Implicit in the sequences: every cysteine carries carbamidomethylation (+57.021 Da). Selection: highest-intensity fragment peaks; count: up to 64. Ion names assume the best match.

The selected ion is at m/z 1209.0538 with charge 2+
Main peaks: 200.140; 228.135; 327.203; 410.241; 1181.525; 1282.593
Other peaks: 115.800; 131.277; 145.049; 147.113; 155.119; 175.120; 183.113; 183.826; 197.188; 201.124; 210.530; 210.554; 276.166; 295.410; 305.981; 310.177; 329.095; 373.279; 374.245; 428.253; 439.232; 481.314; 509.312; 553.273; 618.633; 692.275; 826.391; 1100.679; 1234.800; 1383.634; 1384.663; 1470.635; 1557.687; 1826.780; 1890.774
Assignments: 175.120: y1+, 276.166: y2+, 439.232: y3+, 553.273: y4+, 826.391: y6+, 1181.525: y9+, 1282.593: y10+, 1383.634: y11+, 1470.635: y12+, 1557.687: y13+, 1890.774: y16+, 228.135: b2+, 327.203: b3+, 428.253: b4+, 1826.780: y16-CH4SO+, 310.177: b3-NH3+, 410.241: b4-H2O+, 509.312: b5-H2O+, 200.140: a2+, 183.113: int VT-H2O, 201.124: int VT
Putative peptide: NIVTVGEM(ox)SSTTPEECINYTR (confidence 0.99)
Mods: oxidation on M8
Molecular formula: C99H161N27O39S2
Share of listed intensity explained: 84%
Backbone bonds with an ion: 14 of 20
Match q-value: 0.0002
From protein: Trehalose-6-phosphate hydrolase (treA, Q184S7)
Location: 248-268
Residues whose order the peaks leave open: N1-I2, G6-M8, P13-E15, C16-I17

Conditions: Material from Clostridioides difficile 630 was analysed. Sample details: strain: 630; material: spores; extract: total spore proteins, urea 8 M. Protease used: trypsin. Note that the data were acquired on Q Exactive HF with HCD fragmentation.